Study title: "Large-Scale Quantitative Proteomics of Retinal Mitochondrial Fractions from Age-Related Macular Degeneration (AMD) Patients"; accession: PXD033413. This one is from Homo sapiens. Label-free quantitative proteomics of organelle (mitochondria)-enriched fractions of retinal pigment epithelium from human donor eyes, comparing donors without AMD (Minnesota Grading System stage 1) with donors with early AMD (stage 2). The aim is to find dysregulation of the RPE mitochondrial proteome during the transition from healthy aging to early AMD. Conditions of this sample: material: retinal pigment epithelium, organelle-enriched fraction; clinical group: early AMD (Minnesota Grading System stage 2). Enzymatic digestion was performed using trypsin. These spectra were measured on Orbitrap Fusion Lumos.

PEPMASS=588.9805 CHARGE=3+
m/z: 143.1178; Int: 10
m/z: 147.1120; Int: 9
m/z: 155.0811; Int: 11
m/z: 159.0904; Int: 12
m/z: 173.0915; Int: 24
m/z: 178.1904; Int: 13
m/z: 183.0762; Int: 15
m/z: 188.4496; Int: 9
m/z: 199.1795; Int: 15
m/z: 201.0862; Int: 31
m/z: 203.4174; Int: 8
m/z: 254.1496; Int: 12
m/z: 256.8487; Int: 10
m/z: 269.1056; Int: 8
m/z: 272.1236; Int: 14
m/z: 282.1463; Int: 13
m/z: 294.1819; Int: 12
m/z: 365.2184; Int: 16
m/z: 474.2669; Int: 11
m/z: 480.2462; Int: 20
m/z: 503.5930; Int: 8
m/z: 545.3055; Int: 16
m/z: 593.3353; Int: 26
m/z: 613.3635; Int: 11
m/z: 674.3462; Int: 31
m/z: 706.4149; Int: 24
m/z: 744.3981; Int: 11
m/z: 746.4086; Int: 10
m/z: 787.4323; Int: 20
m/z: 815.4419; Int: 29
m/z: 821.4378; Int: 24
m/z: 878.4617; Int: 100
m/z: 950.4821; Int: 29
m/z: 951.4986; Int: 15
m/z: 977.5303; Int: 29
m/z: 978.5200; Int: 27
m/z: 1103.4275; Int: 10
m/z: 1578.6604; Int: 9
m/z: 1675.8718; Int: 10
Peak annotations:
474.2669: y4
545.3055: y5
613.3635: b5
674.3462: y6
744.3981: b6
787.4323: y7
815.4419: b7
950.4821: y8
978.5200: b8
Sequence: RTELLMAYLEADALR
How sure: 0.99
Calculated mass: 1763.9240 Da
Precursor mass error: -2.5 ppm
Intensity explained: 26%
Source protein: Mitoguardin 1 (MIGA1, Q8NAN2)
Species: Homo sapiens
Order not fixed by the main ion series: R1-L5, D12-R15
Probable co-eluting peptide: EAVGDLLDAFK, 2+, precursor 589.31. Ions: y1 147.1120, b2 201.0862, y2 294.1819, y3 365.2184, y4 480.2462, y6 706.4149, y7 821.4378, y8 878.4617, y9 977.5303